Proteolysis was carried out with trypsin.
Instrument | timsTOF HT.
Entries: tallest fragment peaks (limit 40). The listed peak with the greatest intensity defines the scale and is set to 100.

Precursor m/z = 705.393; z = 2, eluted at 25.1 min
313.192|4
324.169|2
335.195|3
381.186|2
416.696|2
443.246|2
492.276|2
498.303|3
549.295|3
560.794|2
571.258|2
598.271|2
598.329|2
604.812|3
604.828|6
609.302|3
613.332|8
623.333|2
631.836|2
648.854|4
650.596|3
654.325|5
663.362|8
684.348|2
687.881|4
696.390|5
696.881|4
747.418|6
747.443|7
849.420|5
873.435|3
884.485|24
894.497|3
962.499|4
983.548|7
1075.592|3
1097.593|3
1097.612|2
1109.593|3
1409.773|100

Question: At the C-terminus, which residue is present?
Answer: The residue is lysine (K).

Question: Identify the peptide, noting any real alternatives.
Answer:
1. LAQNVHGEIITSK, probability 99%

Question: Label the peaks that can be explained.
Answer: b3 at 313.192 | y3 at 335.195 | b8-NH3++ at 416.696 | y9++ at 492.276 | y10++ at 549.295 | y11-NH3++ at 604.812 | y11++ at 613.332 | b12-H2O++ at 623.333 | y12++ at 648.854 | b6 at 663.362 | precursor-H2O++ at 696.390 | precursor-NH3++ at 696.881 | y7 at 747.418 | b8 at 849.420 | y8 at 884.485 | b9 at 962.499 | y9 at 983.548 | b10 at 1075.592 | y10 at 1097.593 | precursor at 1409.773